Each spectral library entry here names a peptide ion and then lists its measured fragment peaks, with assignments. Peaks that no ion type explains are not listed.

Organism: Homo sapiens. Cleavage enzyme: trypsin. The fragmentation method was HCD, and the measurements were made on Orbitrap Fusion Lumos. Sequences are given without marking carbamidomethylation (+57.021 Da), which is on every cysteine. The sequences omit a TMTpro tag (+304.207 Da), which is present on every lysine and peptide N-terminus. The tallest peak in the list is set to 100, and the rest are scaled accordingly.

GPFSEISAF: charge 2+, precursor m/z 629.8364
120.081 14 Imm-F
159.076 4 internal SA
166.086 16 y1
183.112 4 internal IS-18
189.086 3 internal SE-28
199.071 11 internal SE-18
201.123 3 internal IS
217.081 8 internal SE
237.123 8 y2
305.214 4 tag ion
362.235 23 b1
578.361 5 a3
606.356 39 b3
665.393 4 a4
675.378 22 b4-18
693.388 34 b4
794.435 11 a5
804.420 11 b5-18
822.430 100 b5
907.518 4 a6
935.514 7 b6
1004.536 9 b7-18
1022.545 4 b7
Confidence in the match: 0.99

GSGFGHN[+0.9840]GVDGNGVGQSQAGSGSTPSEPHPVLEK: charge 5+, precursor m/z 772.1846
216.097 10 internal QS
235.118 12 internal PH
451.320 12 y1
481.736 11 b7^2+
510.247 8 b8^2+
559.781 14 b9^2+
562.343 18 y7^2+
580.363 10 y2
617.294 21 b10^2+
645.805 13 b11^2+
693.446 15 y3
702.827 21 b12^2+
710.379 10 b5
718.907 56 y10^2+
722.332 14 b13-18^2+
731.337 100 b13^2+
769.431 11 y11^2+
780.871 59 b14^2+
809.382 28 b15^2+
812.947 10 y12^2+
841.457 27 y13^2+
847.438 14 b6
873.411 21 b16^2+
884.973 15 y14^2+
889.568 61 y5
904.479 10 y15-18^2+
907.923 9 b17-18^2+
913.484 51 y15^2+
949.003 30 y16^2+
962.465 10 b7
1123.679 26 y7
Confidence in the match: 0.99

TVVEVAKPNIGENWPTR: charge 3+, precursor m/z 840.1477
175.119 9 y1
305.214 10 tag ion
356.193 13 y3-17
373.219 15 y3
406.262 24 b1
505.331 17 b2
559.298 9 y4
604.400 15 b3
668.428 43 b7^2+
673.341 15 y5
733.442 27 b4
773.976 8 b9^2+
832.510 19 b5
859.405 14 y7
893.500 8 y13^2+
894.002 13 y13^2+ M+1
903.547 16 b6
1086.531 7 y9
1183.584 100 y10
Confidence in the match: 0.99